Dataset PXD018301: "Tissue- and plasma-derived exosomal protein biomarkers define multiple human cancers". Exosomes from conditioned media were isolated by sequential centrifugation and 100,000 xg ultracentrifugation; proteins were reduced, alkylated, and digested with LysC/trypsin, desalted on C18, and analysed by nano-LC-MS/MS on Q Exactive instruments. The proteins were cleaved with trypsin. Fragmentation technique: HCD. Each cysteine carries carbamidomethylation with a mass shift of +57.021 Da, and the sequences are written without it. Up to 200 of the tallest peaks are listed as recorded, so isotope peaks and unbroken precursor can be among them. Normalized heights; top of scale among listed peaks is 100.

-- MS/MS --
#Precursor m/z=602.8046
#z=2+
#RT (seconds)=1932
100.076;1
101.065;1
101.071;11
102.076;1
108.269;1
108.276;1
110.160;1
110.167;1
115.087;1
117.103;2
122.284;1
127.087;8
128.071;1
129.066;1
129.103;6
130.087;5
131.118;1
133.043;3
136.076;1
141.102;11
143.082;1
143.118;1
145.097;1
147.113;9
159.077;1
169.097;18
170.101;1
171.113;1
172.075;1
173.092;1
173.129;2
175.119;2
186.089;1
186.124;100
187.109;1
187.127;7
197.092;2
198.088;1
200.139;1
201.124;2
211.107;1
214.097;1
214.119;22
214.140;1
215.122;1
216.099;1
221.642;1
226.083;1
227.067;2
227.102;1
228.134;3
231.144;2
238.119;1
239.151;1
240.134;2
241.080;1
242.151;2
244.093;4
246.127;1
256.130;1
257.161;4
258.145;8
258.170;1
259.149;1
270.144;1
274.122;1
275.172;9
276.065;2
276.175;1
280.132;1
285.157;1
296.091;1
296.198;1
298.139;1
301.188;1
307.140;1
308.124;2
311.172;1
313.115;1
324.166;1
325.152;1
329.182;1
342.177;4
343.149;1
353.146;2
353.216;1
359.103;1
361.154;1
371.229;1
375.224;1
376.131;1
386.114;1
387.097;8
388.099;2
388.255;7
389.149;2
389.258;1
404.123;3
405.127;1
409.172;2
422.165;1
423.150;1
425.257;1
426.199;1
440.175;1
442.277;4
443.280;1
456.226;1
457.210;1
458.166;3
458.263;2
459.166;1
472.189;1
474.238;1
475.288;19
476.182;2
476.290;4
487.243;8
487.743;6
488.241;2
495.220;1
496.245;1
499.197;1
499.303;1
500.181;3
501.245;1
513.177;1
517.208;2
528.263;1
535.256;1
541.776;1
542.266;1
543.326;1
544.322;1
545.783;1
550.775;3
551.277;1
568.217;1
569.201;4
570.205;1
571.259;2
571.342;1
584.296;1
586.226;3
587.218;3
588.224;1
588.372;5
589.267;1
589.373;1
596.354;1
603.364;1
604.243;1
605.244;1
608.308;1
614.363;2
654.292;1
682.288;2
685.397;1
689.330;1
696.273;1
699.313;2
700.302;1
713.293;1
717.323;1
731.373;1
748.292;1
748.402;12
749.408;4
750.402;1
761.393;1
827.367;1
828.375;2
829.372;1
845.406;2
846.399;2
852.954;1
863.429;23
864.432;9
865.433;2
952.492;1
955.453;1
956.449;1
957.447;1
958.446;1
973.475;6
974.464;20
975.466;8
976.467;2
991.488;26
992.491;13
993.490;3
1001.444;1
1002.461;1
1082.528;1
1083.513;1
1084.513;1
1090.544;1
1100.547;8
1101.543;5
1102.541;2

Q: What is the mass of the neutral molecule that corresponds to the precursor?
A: 1203.595 Da, found by subtracting 1.00728 from the m/z and multiplying the difference by 2.

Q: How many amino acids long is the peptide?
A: Number of residues: 10.

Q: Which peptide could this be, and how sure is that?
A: NVQDCLSLQK (confident)

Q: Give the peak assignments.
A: immonium Q = 101.071 | immonium Q iso1 = 102.076 | y1-H2O = 129.103 | y1-NH3 = 130.087 | immonium C(cam) = 133.043 | y1 = 147.113 | internal LS-CO = 173.129 | a2 = 186.124 | a2 iso1 = 187.127 | b2-NH3 = 197.092 | internal VQ-CO = 200.139 | internal LS = 201.124 | b2 = 214.119 | b2 iso1 = 215.122 | internal QD-CO = 216.099 | internal VQ = 228.134 | internal LQ = 242.151 | internal QD = 244.093 | internal CL-CO = 246.127 | y2-H2O = 257.161 | y2-NH3 = 258.145 | y2-NH3 iso1 = 259.149 | internal CL = 274.122 | y2 = 275.172 | internal DC = 276.065 | y2 iso1 = 276.175 | internal SLQ-H2O = 311.172 | b3-H2O = 324.166 | b3-NH3 = 325.152 | internal SLQ = 329.182 | b3 = 342.177 | internal CLS = 361.154 | y3-NH3 = 371.229 | y3 = 388.255 | internal DCL = 389.149 | y3 iso1 = 389.258 | internal QDC = 404.123 | internal QDC iso1 = 405.127 | b4-NH3 = 440.175 | y4-NH3 = 458.263 | internal CLSL = 474.238 | y4 = 475.288 | internal DCLS = 476.182 | y4 iso1 = 476.290 | y8-H2O++ = 487.243 | y8-H2O++ iso1 = 487.743 | y8-H2O++ iso2 = 488.241 | y8++ = 496.245 | internal QDCL = 517.208 | y9++ = 545.783 | y5-NH3 = 571.342 | y5 = 588.372 | y5 iso1 = 589.373 | b6-NH3 = 713.293 | y6-NH3 = 731.373 | y6 = 748.402 | y6 iso1 = 749.408 | y7-NH3 = 846.399 | y7 = 863.429 | y7 iso1 = 864.432 | y7 iso2 = 865.433 | y8-H2O = 973.475 | y8-NH3 = 974.464 | y8-NH3 iso1 = 975.466 | y8-NH3 iso2 = 976.467 | y8 = 991.488 | y8 iso1 = 992.491 | y8 iso2 = 993.490

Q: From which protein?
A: L-dopachrome tautomerase (Dct, P29812, Mus musculus), residues 324 to 333.

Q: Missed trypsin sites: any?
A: None.

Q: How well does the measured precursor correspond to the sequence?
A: Referenced to the computed m/z of 602.8032, the error is +2.4 ppm.